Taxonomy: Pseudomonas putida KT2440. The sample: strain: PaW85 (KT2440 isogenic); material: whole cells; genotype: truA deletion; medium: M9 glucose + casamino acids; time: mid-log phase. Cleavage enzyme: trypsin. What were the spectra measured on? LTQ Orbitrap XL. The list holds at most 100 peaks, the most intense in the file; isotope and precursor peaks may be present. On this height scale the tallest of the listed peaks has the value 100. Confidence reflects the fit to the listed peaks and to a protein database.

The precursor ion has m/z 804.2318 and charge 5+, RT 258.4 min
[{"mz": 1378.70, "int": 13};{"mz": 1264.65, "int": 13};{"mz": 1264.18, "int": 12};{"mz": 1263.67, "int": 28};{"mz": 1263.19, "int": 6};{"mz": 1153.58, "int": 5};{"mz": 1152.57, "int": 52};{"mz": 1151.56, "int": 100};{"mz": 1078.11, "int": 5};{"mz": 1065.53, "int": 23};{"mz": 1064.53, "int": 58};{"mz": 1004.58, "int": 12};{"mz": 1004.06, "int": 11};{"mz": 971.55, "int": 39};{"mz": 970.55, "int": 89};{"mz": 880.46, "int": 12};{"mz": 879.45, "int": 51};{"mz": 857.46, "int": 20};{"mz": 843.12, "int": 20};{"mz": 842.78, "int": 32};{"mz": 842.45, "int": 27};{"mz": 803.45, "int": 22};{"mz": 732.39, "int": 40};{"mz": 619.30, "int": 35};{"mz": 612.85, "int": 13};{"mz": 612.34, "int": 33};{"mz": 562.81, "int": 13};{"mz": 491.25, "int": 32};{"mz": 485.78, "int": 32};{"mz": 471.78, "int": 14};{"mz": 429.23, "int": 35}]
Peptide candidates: {"LLHIHENIPGVLSEINKVFAENGINISGQFLQTNEK at M+1": 0.90}
Modified residues: none
Chemical formula: C180H287N49O55
Calculated mass: 4015.1167 Da
Share of listed intensity explained: 87%
Precursor neutral mass: 4016.123 Da (M+1 peak)
Stretches of unproven order: L1-N7, P9-G10, L12-V18, F19-G23, G28-Q29, T33-K36
What each peak is: 491.25 y4, 619.30 y5, 732.39 y6, 879.45 y7, 1064.53 y9, 1151.56 y10, 1264.65 y11, 1378.70 y12, 857.46 b7, 429.23 b7++, 970.55 b8, 485.78 b8++, 562.81 b10++, 612.34 b11++, 1004.06 b18++, 1263.19 b23++, 842.45 b23+++, 612.85 b11++ M+1, 842.78 b23+++ M+1, 843.12 b23+++ M+2, 880.46 y7 M+1, 971.55 b8 M+1, 1152.57 y10 M+1, 1153.58 y10 M+2